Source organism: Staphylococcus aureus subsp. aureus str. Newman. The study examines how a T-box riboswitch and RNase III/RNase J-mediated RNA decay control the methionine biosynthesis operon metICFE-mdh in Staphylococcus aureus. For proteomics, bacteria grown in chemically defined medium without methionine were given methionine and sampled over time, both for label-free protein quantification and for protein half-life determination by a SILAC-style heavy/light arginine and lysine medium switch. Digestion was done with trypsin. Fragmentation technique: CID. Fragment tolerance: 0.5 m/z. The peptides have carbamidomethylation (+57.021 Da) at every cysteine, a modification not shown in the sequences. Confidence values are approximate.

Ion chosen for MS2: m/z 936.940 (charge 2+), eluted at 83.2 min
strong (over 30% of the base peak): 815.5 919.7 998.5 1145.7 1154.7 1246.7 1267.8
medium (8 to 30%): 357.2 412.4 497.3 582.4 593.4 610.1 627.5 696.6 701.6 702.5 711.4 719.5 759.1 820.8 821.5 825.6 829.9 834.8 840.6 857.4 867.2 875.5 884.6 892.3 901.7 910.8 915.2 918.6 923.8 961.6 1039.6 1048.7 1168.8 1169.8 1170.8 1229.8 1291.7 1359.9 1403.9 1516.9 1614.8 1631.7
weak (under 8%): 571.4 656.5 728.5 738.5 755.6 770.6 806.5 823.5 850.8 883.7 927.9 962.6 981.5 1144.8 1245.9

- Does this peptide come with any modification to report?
  Yes, the peptide carries a heavy SILAC label on R17.

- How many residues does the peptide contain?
  It contains 17 residues.

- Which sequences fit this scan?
    DVANNITFNNNEDGIGR(+10) (99%)

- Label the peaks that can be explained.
  - 412.4: y4
- 497.3: b5-NH3
- 627.5: b6
- 656.5: y6
- 711.4: b7-NH3
- 728.5: b7
- 770.6: y7
- 857.4: b8-H2O
- 875.5: b8
- 884.6: y8
- 961.6: a9
- 981.5: y9-NH3
- 998.5: y9
- 1145.7: y10
- 1229.8: y11-NH3
- 1246.7: y11
- 1359.9: y12
- 1614.8: b15-NH3
- 1631.7: b15

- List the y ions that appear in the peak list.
  y4, y6, y7, y8, y9, y10, y11 and y12.

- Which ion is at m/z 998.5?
  At m/z 998.5 the ion is y9, which denotes the last 9 residues (NNNEDGIGR), charge 1+.